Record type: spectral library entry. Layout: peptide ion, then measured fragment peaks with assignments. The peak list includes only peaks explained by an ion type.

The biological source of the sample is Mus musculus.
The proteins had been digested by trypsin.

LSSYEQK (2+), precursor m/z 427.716
```text
[101.071, 25%] [immonium Q]
[102.055, 12%] [immonium E]
[129.102, 100%] [y_1-H2O]
[130.086, 42%] [y_1-NH3]
[136.076, 22%] [immonium Y]
[147.113, 48%] [y_1]
[173.128, 30%] [a_2]
[201.123, 13%] [b_2]
[258.145, 16%] [y_2-NH3]
[654.308, 31%] [y_5]
[741.339, 51%] [y_6]
```
Confidence: strong

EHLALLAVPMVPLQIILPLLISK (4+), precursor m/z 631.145
```text
[101.071, 14%] [immonium Q]
[110.072, 13%] [immonium H]
[129.102, 17%] [y_1-H2O]
[183.149, 19%] [PL-CO internal]
[199.180, 13%] [LL-CO internal]
[201.105, 26%] [PM-CO internal]
[211.144, 27%] [PL internal]
[227.176, 12%] [LL internal]
[229.100, 61%] [PM internal]
[234.145, 14%] [y_2]
[324.229, 27%] [ILP internal]
[328.168, 35%] [VPM internal]
[339.202, 62%] [b_6^2+]
[347.229, 10%] [y_3]
[380.191, 12%] [b_3]
[425.221, 10%] [PMVP internal]
[433.219, 10%] [b_4-H2O]
[437.313, 19%] [IILP internal]
[451.228, 21%] [b_4]
[452.288, 24%] [PLQI internal]
[538.302, 12%] [b_10^2+]
[564.314, 36%] [b_5]
[565.372, 10%] [PLQII internal]
[666.363, 27%] [PMVPLQ internal]
[670.449, 87%] [y_6]
[677.398, 46%] [b_6]
[720.443, 10%] [a_7]
[748.434, 100%] [b_7]
[783.532, 40%] [y_7]
[847.501, 31%] [b_8]
[896.617, 29%] [y_8]
[1009.698, 23%] [y_9]
[1347.897, 28%] [y_12]
```
Confidence: very strong

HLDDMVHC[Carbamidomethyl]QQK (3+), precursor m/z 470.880
```text
[101.071, 19%] [immonium Q]
[104.053, 17%] [immonium M]
[110.072, 100%] [immonium H]
[129.102, 73%] [y_1-H2O]
[130.087, 19%] [y_1-NH3]
[147.113, 36%] [y_1]
[223.156, 19%] [a_2]
[251.149, 20%] [b_2]
[257.160, 11%] [y_2-H2O]
[258.143, 9%] [y_2-NH3]
[350.663, 10%] [y_5^2+]
[481.203, 19%] [b_4]
[563.261, 17%] [y_4]
[612.240, 15%] [b_5]
[683.313, 8%] [a_6]
[700.316, 19%] [y_5]
[711.308, 16%] [b_6]
```
Confidence: very strong

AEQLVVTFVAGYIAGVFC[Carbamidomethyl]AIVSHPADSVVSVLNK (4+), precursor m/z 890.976
```text
[101.071, 22%] [immonium Q]
[120.081, 37%] [immonium F]
[129.102, 19%] [y_1-H2O]
[136.076, 100%] [immonium Y]
[173.092, 17%] [a_2]
[201.087, 25%] [b_2]
[228.134, 14%] [LN internal]
[242.150, 13%] [QL internal]
[261.155, 31%] [y_2]
[292.129, 11%] [AGY internal]
[329.146, 66%] [b_3]
[341.218, 12%] [QLV internal]
[374.239, 27%] [y_3]
[414.233, 13%] [a_4]
[442.229, 41%] [b_4]
[513.305, 12%] [a_5]
[541.297, 52%] [b_5]
[560.339, 27%] [y_5]
[640.368, 24%] [b_6]
[659.407, 13%] [y_6]
[782.936, 15%] [y_15^2+]
[818.451, 16%] [y_16^2+]
[845.515, 13%] [y_8]
[870.476, 16%] [b_8-H2O]
[888.484, 18%] [b_8]
[898.470, 27%] [y_17^2+]
[972.006, 53%] [y_18^2+]
[987.551, 15%] [b_9]
[1021.534, 15%] [y_19^2+]
[1050.051, 80%] [y_20^2+]
[1085.570, 69%] [y_21^2+]
[1115.610, 24%] [b_11]
[1128.626, 77%] [y_11]
[1142.111, 22%] [y_22^2+]
[1265.685, 24%] [y_12]
[1352.716, 33%] [y_13]
[1451.781, 25%] [y_14]
```
Confidence: very strong